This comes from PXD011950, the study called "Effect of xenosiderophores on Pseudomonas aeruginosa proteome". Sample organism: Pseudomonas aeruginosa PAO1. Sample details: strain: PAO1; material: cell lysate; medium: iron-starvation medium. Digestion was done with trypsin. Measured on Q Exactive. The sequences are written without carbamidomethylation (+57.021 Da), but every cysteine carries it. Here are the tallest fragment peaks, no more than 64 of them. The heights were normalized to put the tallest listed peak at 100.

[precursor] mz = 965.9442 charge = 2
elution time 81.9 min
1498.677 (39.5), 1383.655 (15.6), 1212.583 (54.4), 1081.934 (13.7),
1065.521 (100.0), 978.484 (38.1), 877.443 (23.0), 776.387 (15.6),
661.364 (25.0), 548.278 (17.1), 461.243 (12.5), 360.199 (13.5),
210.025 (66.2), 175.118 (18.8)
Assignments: 175.118 y1, 360.199 y3, 461.243 y4, 548.278 y5, 661.364 y6, 776.387 y7, 877.443 y8, 978.484 y9, 1065.521 y10, 1212.583 y11, 1383.655 y13, 1498.677 y14
Proposed sequence: VSVM[Oxidation]DGNFSTTDLSTGQR
Confidence: near certain, 99%
Mods: oxidation on M4; Formula: C78H127N23O32S; Monoisotopic mass: 1929.8738 Da; Matched intensity: 82%; Backbone bonds with an ion: 12 of 17; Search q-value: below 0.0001; Protein: Pyoverdine biosynthesis protein PvdE (pvdE, Q9I183); Taxon: Pseudomonas aeruginosa; Neutral mass: 1929.874 Da; Residues the ladder does not order: V1-M4, G6-N7, G16-Q17